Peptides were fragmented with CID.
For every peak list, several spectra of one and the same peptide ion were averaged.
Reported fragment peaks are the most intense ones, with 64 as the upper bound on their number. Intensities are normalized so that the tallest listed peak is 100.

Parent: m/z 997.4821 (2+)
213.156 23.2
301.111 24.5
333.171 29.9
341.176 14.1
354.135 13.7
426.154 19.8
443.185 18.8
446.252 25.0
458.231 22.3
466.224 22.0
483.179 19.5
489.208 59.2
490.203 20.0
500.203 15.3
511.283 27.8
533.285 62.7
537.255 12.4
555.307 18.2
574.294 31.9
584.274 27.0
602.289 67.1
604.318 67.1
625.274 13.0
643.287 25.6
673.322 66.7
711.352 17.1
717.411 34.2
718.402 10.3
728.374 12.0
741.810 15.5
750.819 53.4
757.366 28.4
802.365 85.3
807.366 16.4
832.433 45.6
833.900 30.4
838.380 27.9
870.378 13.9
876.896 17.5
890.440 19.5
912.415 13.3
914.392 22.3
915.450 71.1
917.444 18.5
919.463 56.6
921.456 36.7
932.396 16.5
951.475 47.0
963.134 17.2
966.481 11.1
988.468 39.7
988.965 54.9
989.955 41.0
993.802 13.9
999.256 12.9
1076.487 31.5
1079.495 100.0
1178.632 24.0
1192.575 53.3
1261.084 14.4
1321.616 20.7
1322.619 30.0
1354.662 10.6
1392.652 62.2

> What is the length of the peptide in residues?
19 residues in total.

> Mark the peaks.
y3 333.17, y4 446.25, y5 533.29, y6 604.32, y7 717.41, y8 832.43, y9 919.46, y10 1079.50, y11 1192.58, y12 1321.62, y13 1392.65, y16++ 876.90, y17++ 912.42, b5 489.21, b6 602.29, b7 673.32, b8 802.37, b9 915.45, b6-H2O 584.27, a6 574.29, precursor-H2O++ 988.47, precursor-NH3++ 988.97, y7 13C 718.40, y12 13C 1322.62

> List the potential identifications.
1) LGASC(cam)IAELC(cam)SDLASLEGK (firm, 99%)